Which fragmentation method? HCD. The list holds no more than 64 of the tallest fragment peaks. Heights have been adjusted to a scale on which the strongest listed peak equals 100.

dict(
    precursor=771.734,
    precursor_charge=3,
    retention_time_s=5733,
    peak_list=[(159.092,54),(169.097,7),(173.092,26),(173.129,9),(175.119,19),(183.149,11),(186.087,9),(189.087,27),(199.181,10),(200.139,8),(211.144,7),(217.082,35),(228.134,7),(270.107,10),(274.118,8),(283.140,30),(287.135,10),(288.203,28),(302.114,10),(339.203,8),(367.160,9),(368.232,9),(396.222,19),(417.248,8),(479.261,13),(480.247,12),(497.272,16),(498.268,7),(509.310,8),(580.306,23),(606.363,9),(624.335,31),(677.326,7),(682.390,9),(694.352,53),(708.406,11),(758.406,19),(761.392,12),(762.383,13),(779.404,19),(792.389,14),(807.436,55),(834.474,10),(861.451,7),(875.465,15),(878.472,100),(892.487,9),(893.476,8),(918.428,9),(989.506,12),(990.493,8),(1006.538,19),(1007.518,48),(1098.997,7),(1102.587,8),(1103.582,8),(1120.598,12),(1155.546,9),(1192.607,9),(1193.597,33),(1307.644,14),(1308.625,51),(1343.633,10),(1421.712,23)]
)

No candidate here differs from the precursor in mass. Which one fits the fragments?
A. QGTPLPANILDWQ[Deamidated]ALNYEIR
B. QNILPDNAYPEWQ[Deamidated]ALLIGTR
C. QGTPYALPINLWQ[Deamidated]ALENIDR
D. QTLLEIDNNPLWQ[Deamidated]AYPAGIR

Chosen: A (QGTPLPANILDWQ[Deamidated]ALNYEIR).

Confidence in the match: almost certain
Peak annotations:
| m/z | ion |
|---|---|
| 159.092 | immonium W |
| 169.097 | int. PA |
| 175.119 | y(1) |
| 183.149 | int. PL-CO |
| 186.087 | b(2) |
| 200.139 | int. NI-CO |
| 211.144 | int. PL |
| 228.134 | int. NI |
| 270.107 | b(3)-NH3 |
| 274.118 | int. DW-CO |
| 283.140 | int. PAN |
| 287.135 | b(3) |
| 288.203 | y(2) |
| 302.114 | int. DW |
| 367.160 | b(4)-NH3 |
| 396.222 | int. LPAN |
| 417.248 | y(3) |
| 479.261 | b(5)-H2O |
| 480.247 | b(5)-NH3 |
| 497.272 | b(5) |
| 509.310 | int. PANIL |
| 580.306 | y(4) |
| 606.363 | int. PLPANI |
| 624.335 | int. PANILD |
| 677.326 | y(5)-NH3 |
| 694.352 | y(5) |
| 761.392 | b(8)-H2O |
| 762.383 | b(8)-NH3 |
| 779.404 | b(8) |
| 807.436 | y(6) |
| 861.451 | y(7)-NH3 |
| 875.465 | b(9)-NH3 |
| 878.472 | y(7) |
| 892.487 | b(9) |
| 989.506 | y(8)-H2O |
| 990.493 | y(8)-NH3 |
| 1007.518 | y(8) |
| 1102.587 | b(11)-H2O |
| 1103.582 | b(11)-NH3 |
| 1120.598 | b(11) |
| 1193.597 | y(9) |
| 1308.625 | y(10) |
| 1421.712 | y(11) |